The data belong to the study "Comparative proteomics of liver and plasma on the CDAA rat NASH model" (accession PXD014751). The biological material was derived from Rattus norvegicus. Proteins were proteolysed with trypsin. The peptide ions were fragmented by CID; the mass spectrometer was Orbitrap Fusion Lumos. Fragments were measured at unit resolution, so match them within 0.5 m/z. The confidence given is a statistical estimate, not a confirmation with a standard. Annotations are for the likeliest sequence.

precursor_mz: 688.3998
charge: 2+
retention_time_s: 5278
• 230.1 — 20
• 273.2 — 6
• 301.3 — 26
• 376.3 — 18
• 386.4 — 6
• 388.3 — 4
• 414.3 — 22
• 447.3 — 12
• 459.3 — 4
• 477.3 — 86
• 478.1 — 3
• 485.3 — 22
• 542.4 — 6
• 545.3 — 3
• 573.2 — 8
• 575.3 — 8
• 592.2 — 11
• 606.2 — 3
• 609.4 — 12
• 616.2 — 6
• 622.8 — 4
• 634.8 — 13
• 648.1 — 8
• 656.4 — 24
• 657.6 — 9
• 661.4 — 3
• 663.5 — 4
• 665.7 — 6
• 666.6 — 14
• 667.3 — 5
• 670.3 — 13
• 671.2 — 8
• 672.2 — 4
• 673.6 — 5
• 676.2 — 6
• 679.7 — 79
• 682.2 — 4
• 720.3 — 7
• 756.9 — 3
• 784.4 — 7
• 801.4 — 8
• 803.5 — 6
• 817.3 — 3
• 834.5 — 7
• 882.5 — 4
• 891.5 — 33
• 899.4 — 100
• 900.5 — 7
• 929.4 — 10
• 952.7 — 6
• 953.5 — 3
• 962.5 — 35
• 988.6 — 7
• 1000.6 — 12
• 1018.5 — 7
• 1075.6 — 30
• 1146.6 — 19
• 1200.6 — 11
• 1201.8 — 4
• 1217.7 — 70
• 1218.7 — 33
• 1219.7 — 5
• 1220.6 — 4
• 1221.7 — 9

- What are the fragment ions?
  y1 +K(+229.16) 376.3; y2 +T 477.3; y3 +D 592.2; y4 +Q 720.3; y5 +N 834.5; y6 +G 891.5; y7 +A 962.5; y8 +L 1075.6; b1 +(+229.16)-A 301.3; b2 +L 414.3; b3 +A 485.3; b4 +G 542.4; b5 +N 656.4; b6 +Q 784.4; b7 +D 899.4; b8 +T 1000.6; y2-H2O 459.3; y3-NH3 575.3; y5-NH3 817.3; b7-NH3 882.5; a1 273.2; a2 386.4; p-H2O²⁺ 679.7; y2+i 478.1; b5+i 657.6; b7+i 900.5

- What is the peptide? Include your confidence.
  1. (+229.16)-ALAGNQDTK(+229.16) (0.99)

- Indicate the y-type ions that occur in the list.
  y1, y2, y3, y4, y5, y6, y7 and y8.

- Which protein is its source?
  Alpha-2-macroglobulin (A2m, P06238), residues 1153 to 1161; the same sequence is also encoded elsewhere (other genes: 1).

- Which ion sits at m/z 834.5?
  The peak at m/z 834.5 is y5: the last 5 residues (NQDTK), charge 1+.